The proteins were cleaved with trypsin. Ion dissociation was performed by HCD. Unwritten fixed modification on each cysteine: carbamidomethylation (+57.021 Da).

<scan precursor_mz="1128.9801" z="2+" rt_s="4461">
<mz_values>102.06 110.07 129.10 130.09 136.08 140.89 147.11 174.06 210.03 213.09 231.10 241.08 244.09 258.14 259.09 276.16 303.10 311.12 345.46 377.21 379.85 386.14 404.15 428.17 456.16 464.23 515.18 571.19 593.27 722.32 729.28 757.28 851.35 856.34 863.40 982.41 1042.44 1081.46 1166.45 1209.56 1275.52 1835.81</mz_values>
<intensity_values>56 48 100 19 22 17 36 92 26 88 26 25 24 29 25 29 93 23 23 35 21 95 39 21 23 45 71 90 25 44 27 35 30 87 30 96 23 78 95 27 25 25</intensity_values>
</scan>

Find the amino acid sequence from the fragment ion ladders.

From precursor m/z 1128.9801 and charge 2+, the neutral mass comes to 2255.946 Da.

y-ion series, C-terminus onward, starting at 19.018 (water plus a proton):
y1 147.11: +128.09 = K
y2 276.16: +129.05 = E
y3 377.21: +101.05 = T
y4 464.23: +87.02 = S
y5 593.27: +129.04 = E
y6 722.32: +129.05 = E
y7 851.35: +129.03 = E
y8 982.41: +131.06 = M
y9 1081.46: +99.05 = V
y10 1209.56: +128.10 = K
Remaining mass between the last y ion and MH+: 1047.39 = an unread stretch

For the b series, read from the N-terminus and start from a proton (1.007):
b1 174.06: +173.05 = M with the terminal +42.01
b2 303.10: +129.04 = E
b3 404.15: +101.05 = T

Across the two ladders, b 404.15 to the complement of y 1209.56: 644.25 = an unread stretch

The steps fix [Acetyl]-MET<644.25>KVMEEESTEK, where a mass stands for residues that they leave open.

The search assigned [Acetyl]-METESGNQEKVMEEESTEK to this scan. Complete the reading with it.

644.25 Da is ESGNQE, whose residues add up to 644.240.
Calculated mass 2255.941 Da; observed 2255.946 Da.

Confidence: high, 99%
Matched peaks:
immonium E 102.06
y1-H2O 129.10
y1-NH3 130.09
y1 147.11
b1 174.06
internal-ET-H2O 213.09
internal-ET 231.10
internal-EE-H2O 241.08
y2-H2O 258.14
internal-EE 259.09
y2 276.16
b2 303.10
y3 377.21
b3-H2O 386.14
b3 404.15
y4 464.23
b4-H2O 515.18
y5 593.27
y6 722.32
y7 851.35
y8 982.41
y18 2+ 1042.44
y9 1081.46
y10 1209.56
y16-H2O 1835.81